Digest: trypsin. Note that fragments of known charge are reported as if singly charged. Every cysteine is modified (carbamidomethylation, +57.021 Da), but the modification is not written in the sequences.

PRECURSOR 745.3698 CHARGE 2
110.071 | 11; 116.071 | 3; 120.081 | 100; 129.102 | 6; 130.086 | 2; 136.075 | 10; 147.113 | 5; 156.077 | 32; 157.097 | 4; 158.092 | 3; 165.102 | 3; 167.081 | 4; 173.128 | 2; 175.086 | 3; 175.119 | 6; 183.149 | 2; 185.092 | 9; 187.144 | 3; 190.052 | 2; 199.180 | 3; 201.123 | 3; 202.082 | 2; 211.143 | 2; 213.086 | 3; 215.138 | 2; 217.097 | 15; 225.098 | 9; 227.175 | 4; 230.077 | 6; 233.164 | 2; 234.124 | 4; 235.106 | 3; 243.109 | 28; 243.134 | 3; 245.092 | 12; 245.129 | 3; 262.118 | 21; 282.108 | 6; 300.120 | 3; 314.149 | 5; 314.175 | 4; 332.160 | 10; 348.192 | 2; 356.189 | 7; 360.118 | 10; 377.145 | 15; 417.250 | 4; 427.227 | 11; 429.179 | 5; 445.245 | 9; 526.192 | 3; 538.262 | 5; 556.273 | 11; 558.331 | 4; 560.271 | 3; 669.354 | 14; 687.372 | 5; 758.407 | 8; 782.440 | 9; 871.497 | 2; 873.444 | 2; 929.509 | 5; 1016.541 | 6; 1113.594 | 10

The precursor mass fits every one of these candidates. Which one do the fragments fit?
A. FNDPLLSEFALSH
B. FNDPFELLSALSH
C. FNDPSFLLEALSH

Select C (FNDPSFLLEALSH). b and y ions that find a matching peak: 8 for A, 9 for B and 12 for C.

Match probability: 99%
Fragment ions:
110.071: H immonium
120.081: F immonium
156.077: y1+
157.097: internal PS-CO
167.081: internal PS-H2O
173.128: internal LS-CO
185.092: internal PS
199.180: internal LL-CO
201.123: internal LS
202.082: internal ND-CO
213.086: internal DP
215.138: internal LE-CO
217.097: internal SF-H2O
225.098: y2-H2O+
227.175: internal LL
230.077: internal ND
234.124: a2+
235.106: internal SF
243.109: y2+
243.134: internal LE
245.092: b2-NH3+
262.118: b2+
282.108: internal DPS-H2O
300.120: internal DPS
314.149: internal PSF-H2O
332.160: internal PSF
348.192: internal SFL
356.189: y3+
360.118: b3-NH3+
377.145: b3+
427.227: y4+
445.245: internal PSFL
538.262: y5-H2O+
556.273: y5+
558.331: internal PSFLL
669.354: y6+
687.372: internal PSFLLE
782.440: y7+
929.509: y8+
1016.541: y9+
1113.594: y10+